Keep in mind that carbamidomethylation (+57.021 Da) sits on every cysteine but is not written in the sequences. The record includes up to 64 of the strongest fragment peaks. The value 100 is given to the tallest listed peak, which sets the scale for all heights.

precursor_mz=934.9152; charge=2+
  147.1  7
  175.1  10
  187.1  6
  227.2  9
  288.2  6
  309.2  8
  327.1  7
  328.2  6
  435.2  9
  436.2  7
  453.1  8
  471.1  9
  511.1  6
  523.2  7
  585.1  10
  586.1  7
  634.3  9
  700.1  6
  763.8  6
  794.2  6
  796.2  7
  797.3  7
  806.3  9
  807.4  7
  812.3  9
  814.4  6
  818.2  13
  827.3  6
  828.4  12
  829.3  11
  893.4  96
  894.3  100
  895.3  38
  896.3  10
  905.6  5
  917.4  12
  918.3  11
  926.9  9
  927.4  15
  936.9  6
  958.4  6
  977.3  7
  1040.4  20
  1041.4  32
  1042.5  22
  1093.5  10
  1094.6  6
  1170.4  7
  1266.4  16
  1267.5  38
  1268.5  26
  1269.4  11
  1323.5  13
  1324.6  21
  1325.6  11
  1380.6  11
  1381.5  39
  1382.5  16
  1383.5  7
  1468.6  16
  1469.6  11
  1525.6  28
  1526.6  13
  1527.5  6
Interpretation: ESQGSGGPEFPCNSFLR
P(correct): 0.99
Alternatives: nothing close
PTMs: only the fixed ones
Error: -0.0 ppm
Cleavages seen: 11 of 16
Protein: Homeobox protein Hox-D9 (Hoxd9, P28357)
Protein positions: 186-202
Protein's organism: Mus musculus
Stretches of unproven order: E1-S2, Q3-S5, C12-S14
Peak annotations:
  147.1  7 unassigned
  175.1  10 y1
  187.1  6 unassigned
  227.2  9 unassigned
  288.2  6 y2
  309.2  8 unassigned
  327.1  7 b3-H2O
  328.2  6 unassigned
  435.2  9 y3
  436.2  7 unassigned
  453.1  8 unassigned
  471.1  9 b5-H2O
  511.1  6 unassigned
  523.2  7 unassigned
  585.1  10 b7-H2O
  586.1  7 unassigned
  634.3  9 y10^2+
  700.1  6 b8
  763.8  6 unassigned
  794.2  6 unassigned
  796.2  7 y6
  797.3  7 unassigned
  806.3  9 unassigned
  807.4  7 unassigned
  812.3  9 b9-NH3
  814.4  6 unassigned
  818.2  13 unassigned
  827.3  6 y15^2+
  828.4  12 unassigned
  829.3  11 unassigned
  893.4  96 y7
  894.3  100 unassigned
  895.3  38 unassigned
  896.3  10 unassigned
  905.6  5 unassigned
  917.4  12 unassigned
  918.3  11 unassigned
  926.9  9 prec-NH3^2+
  927.4  15 unassigned
  936.9  6 unassigned
  958.4  6 b10-H2O
  977.3  7 unassigned
  1040.4  20 y8
  1041.4  32 unassigned
  1042.5  22 unassigned
  1093.5  10 unassigned
  1094.6  6 unassigned
  1170.4  7 unassigned
  1266.4  16 y10
  1267.5  38 unassigned
  1268.5  26 unassigned
  1269.4  11 unassigned
  1323.5  13 y11
  1324.6  21 unassigned
  1325.6  11 unassigned
  1380.6  11 y12
  1381.5  39 unassigned
  1382.5  16 unassigned
  1383.5  7 unassigned
  1468.6  16 unassigned
  1469.6  11 unassigned
  1525.6  28 unassigned
  1526.6  13 unassigned
  1527.5  6 unassigned

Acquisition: Source organism: Mus musculus. Digestion protease: trypsin. The mass spectrometer used was Orbitrap Fusion Lumos, with HCD as the fragmentation method. MS2 resolution: low (0.5 m/z tolerance).